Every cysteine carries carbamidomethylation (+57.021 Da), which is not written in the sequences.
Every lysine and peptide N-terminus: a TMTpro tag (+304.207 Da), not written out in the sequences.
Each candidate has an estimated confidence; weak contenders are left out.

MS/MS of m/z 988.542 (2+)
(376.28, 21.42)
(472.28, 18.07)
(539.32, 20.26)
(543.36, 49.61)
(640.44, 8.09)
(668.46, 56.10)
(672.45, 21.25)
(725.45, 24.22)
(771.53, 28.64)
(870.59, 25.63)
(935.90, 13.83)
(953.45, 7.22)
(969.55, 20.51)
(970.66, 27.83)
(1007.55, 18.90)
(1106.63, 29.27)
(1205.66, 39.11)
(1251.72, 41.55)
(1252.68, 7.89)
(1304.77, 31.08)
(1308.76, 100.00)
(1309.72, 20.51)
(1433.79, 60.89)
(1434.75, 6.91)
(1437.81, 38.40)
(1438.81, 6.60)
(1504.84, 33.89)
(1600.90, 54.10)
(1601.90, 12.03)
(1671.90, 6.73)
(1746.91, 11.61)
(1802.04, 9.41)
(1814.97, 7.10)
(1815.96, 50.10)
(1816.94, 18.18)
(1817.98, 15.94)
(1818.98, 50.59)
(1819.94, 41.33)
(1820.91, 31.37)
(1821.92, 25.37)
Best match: AYEGPGQVVVEAPLSR 0.99
Mods: only the fixed ones
Molecular formula: C82[13C]7H143N21[15N]2O27
Intensity explained: 72%
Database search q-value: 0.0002
Source protein: Alpha-glucosidase (KY5_1123, A0A291Q332)
Organism: Streptomyces formicae
Annotated peaks:
472.28 y4
543.36 y5
672.45 y6
771.53 y7
870.59 y8
969.55 y9
1251.72 y12
1308.76 y13
1437.81 y14
1600.90 y15
376.28 b1
539.32 b2
668.46 b3
725.45 b4
1007.55 b7
1106.63 b8
1205.66 b9
1304.77 b10
1433.79 b11
1504.84 b12
1601.90 b13
1802.04 b15
640.44 a3
1252.68 y12 iso1
1309.72 y13 iso1
1434.75 b11 iso1
1438.81 y14 iso1

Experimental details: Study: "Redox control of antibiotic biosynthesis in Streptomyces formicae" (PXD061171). The sample is from Streptomyces formicae. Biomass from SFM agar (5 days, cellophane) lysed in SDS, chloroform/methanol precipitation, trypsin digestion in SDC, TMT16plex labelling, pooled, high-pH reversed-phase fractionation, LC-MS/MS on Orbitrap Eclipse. The sample: material: whole-cell biomass; medium: SFM agar; time: 5 days growth. Protein cleavage by trypsin. The instrument was Orbitrap Eclipse, and the fragmentation method was CID. Low-resolution MS/MS; allow 0.5 m/z on fragment masses.